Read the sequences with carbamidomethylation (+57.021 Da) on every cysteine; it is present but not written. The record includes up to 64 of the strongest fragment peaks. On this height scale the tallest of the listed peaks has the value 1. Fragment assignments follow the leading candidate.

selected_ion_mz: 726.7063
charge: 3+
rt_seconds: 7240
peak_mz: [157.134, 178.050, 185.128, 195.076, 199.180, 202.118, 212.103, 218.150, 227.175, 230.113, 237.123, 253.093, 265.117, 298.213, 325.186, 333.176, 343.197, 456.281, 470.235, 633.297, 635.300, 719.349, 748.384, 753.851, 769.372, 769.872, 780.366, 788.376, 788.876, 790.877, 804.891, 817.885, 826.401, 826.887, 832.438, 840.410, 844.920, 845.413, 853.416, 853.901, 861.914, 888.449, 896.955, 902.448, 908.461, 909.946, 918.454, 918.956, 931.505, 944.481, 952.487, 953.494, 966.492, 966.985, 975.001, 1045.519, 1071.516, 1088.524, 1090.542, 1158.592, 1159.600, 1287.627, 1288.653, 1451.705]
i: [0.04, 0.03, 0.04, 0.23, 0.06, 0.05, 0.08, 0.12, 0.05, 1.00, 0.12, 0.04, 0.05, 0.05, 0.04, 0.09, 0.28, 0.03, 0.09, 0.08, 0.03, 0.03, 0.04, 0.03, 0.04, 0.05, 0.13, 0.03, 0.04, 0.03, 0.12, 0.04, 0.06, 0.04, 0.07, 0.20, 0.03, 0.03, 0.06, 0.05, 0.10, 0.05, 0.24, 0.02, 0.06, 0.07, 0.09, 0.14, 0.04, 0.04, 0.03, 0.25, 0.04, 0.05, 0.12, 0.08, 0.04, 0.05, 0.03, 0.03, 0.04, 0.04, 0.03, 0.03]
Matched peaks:
- y(2)+, 218.150
- y(3)+, 333.176
- y(4)+, 470.235
- y(5)+, 633.297
- y(6)+, 780.366
- y(8)+, 1088.524
- y(12)++, 790.877
- y(13)++, 826.401
- y(14)++, 861.914
- y(15)++, 918.454
- y(16)++, 975.001
- b(2)+, 230.113
- b(3)+, 343.197
- b(4)+, 456.281
- y(13)-NH3++, 817.885
- y(15)-NH3++, 909.946
- y(16)-NH3++, 966.492
- b(2)-H2O+, 212.103
- b(3)-H2O+, 325.186
- a(2)+, 202.118
- internal-LA-CO, 157.134
- internal-LA, 185.128
- internal-IL-CO, 199.180
- internal-IL, 227.175
- internal-HD, 253.093
- internal-ILA, 298.213
- y(15)++ iso1, 918.956
- y(16)-NH3++ iso1, 966.985
Best match: TQILAASYELHK[+43.0058]FYHDAK
Confidence: 55%
Not ruled out: [+43.0058]-TQILAASYELHKFYHDAK (confidence 45%)
Source protein: Spectrin beta chain, non-erythrocytic 1 (SPTBN1, Q01082)

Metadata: The sample was taken from Homo sapiens. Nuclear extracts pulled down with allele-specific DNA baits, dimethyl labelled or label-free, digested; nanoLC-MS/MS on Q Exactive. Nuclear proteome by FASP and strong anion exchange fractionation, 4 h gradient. Peptides were generated by digestion with trypsin. Dissociation method: HCD.